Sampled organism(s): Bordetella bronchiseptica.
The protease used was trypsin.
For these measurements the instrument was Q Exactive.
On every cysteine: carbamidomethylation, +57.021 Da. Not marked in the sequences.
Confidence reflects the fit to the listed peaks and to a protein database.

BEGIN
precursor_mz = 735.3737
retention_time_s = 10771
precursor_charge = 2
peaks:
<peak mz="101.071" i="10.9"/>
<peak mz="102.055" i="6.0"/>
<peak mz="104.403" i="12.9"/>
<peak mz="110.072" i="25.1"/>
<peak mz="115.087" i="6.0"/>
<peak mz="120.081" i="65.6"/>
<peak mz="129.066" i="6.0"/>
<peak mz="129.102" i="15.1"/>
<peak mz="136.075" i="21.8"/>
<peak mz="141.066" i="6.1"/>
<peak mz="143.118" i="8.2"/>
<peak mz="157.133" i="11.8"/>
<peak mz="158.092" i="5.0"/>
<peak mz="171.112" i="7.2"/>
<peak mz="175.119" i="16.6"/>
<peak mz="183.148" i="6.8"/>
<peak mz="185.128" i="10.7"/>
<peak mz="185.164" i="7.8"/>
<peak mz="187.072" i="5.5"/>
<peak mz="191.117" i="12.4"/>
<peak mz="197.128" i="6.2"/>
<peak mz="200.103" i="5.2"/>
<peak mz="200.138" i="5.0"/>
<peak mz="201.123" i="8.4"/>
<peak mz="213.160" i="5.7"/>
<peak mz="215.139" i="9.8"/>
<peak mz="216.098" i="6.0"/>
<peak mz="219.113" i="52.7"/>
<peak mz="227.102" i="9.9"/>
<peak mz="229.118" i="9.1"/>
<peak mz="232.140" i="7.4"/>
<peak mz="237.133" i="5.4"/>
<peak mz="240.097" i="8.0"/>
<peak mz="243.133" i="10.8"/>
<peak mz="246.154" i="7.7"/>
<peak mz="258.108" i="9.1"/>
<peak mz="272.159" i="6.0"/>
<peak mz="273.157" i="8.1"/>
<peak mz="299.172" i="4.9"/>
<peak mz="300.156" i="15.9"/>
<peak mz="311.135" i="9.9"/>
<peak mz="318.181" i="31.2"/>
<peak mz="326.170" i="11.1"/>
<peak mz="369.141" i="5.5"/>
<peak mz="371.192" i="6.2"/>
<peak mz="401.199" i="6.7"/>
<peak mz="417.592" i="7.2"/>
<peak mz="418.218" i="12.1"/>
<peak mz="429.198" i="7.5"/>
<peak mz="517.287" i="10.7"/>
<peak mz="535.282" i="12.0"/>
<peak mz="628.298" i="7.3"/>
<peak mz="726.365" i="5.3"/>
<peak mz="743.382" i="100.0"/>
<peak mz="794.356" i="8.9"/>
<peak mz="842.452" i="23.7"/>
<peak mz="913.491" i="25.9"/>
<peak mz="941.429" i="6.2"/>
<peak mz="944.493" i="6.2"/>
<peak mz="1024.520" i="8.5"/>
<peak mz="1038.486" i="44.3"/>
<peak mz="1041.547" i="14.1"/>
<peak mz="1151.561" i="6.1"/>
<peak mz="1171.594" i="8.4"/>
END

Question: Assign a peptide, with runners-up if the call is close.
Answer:
  ADLEQAVPEVWGR (0.99)

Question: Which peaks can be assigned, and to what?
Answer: y6 743.382, y8 913.491, y7 842.452, y1 175.119, b3 300.156, y9 1041.547, y3 418.218, internal VPE 326.170, imm. Q 101.071, y4 517.287, y9-NH3 1024.520, b4 429.198, y2 232.140, b6 628.298, internal LEQ 371.192, imm. E 102.055, a3 272.159, b2 187.072, parent-H2O²⁺ 726.365, y1-NH3 158.092, internal QAV 299.172

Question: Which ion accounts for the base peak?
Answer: The signal at m/z 743.382 is annotated y6: the last 6 residues (PEVWGR), charge 1+.

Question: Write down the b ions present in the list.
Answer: b2, b3, b4 and b6.